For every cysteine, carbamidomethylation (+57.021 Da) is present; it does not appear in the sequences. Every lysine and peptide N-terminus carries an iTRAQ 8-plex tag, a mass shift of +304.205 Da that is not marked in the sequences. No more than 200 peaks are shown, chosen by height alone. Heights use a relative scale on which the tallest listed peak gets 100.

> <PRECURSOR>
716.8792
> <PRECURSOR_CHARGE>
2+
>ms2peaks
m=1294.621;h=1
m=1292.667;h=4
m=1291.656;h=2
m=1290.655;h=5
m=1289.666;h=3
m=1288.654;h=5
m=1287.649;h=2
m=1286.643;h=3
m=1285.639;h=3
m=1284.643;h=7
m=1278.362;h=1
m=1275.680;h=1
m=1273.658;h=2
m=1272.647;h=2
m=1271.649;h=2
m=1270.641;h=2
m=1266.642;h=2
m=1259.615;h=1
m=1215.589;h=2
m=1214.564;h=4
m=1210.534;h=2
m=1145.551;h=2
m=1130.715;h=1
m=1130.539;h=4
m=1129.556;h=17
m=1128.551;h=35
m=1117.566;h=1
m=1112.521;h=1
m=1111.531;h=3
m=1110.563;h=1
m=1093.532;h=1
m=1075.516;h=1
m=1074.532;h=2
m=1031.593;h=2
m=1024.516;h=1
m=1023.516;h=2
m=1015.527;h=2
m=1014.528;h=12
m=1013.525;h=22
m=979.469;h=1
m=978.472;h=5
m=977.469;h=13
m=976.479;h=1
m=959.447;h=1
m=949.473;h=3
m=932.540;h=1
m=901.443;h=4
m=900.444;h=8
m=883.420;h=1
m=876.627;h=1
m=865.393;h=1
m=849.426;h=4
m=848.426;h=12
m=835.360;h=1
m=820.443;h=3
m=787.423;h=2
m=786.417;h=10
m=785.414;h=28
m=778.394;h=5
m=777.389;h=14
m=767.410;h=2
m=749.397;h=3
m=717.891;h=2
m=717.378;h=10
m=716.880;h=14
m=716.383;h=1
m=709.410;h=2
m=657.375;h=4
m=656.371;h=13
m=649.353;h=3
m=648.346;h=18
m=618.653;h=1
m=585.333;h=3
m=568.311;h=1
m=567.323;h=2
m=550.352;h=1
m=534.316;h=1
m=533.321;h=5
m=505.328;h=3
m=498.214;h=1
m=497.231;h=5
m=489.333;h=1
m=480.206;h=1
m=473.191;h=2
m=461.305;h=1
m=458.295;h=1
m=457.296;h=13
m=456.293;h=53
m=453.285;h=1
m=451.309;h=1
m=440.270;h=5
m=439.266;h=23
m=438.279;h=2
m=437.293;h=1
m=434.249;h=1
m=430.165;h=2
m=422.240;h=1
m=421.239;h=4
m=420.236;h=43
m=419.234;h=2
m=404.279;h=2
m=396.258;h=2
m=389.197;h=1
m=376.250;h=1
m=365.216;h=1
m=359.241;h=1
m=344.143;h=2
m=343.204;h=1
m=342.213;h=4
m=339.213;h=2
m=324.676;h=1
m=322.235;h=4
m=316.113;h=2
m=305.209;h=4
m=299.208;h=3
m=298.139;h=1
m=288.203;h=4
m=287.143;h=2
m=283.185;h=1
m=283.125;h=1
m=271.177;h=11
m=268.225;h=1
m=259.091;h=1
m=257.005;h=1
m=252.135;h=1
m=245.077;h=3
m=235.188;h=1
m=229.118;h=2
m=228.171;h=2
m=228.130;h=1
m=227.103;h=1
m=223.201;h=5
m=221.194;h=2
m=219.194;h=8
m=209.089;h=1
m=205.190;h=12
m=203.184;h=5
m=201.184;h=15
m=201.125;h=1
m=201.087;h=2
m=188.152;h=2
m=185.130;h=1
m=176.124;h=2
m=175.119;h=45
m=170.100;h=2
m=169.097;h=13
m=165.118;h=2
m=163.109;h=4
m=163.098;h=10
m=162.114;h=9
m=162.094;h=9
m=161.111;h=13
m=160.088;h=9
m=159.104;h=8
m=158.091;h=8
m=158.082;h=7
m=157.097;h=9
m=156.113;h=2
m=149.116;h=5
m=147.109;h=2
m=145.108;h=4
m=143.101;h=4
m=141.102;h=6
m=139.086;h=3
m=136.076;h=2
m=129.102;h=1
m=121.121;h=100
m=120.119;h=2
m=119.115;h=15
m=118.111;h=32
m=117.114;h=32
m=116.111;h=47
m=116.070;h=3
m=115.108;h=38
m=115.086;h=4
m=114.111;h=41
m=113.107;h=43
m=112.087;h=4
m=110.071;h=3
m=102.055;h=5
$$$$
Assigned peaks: E immonium = 102.055, R-NH3 immonium = 112.087, reporter ion = 113.107, reporter ion = 114.111, reporter ion = 115.108, reporter ion = 116.111, reporter ion = 117.114, reporter ion = 118.111, reporter ion = 119.115, reporter ion = 120.119, reporter ion = 121.121, internal PA-CO = 141.102, y1-NH3+ = 158.091, internal PA = 169.097, internal PA 13C = 170.100, y1+ = 175.119, y1+ 13C = 176.124, internal AL = 185.130, internal EA = 201.087, internal LD-CO = 201.125, internal EP = 227.103, internal LD = 229.118, internal DE = 245.077, y2-NH3+ = 271.177, y2+ = 288.203, internal AEP = 298.139, internal DEA = 316.113, y3-NH3+ = 342.213, y3+ = 359.241, b1+ = 420.236, b1+ 13C = 421.239, b1+ 13C2 = 422.240, y4-H2O+ = 438.279, y4-NH3+ = 439.266, y4-NH3+ 13C = 440.270, y4+ = 456.293, y4+ 13C = 457.296, y4+ 13C2 = 458.295, a2+ = 505.328, b2+ = 533.321, y5-H2O+ = 567.323, y5-NH3+ = 568.311, y5+ = 585.333, b3+ = 648.346, b3+ 13C = 649.353, y6+ = 656.371, y6+ 13C = 657.375, prec++ = 716.880, prec++ 13C = 717.378, a4+ = 749.397, y7-H2O+ = 767.410, b4+ = 777.389, b4+ 13C = 778.394, y7+ = 785.414, y7+ 13C = 786.417, y7+ 13C2 = 787.423, b5+ = 848.426, b5+ 13C = 849.426, y8-NH3+ = 883.420, y8+ = 900.444, y8+ 13C = 901.443, a6+ = 949.473, b6-H2O+ = 959.447, b6+ = 977.469, b6+ 13C = 978.472, b6+ 13C2 = 979.469, y9+ = 1013.525, y9+ 13C = 1014.528, y9+ 13C2 = 1015.527, b7+ = 1074.532, a8+ = 1117.566, b8+ = 1145.551
Proposed peptides:
#1 DLDEAEPALR [0.99]
Mods: only the fixed ones
Calculated mass: 1431.7512 Da
Mass error: -5.1 ppm
Bonds covered: 9 of 9
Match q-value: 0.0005
Observed mass: 1431.744 Da
Order taken from the database: none

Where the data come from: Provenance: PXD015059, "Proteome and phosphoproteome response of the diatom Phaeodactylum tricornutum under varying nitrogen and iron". The sample material stems from Phaeodactylum tricornutum. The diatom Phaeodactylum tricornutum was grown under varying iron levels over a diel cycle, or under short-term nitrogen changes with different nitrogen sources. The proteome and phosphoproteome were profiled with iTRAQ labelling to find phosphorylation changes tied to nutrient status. Recorded for this sample: material: cells. Digestion enzyme: trypsin. MS used: LTQ Orbitrap Velos.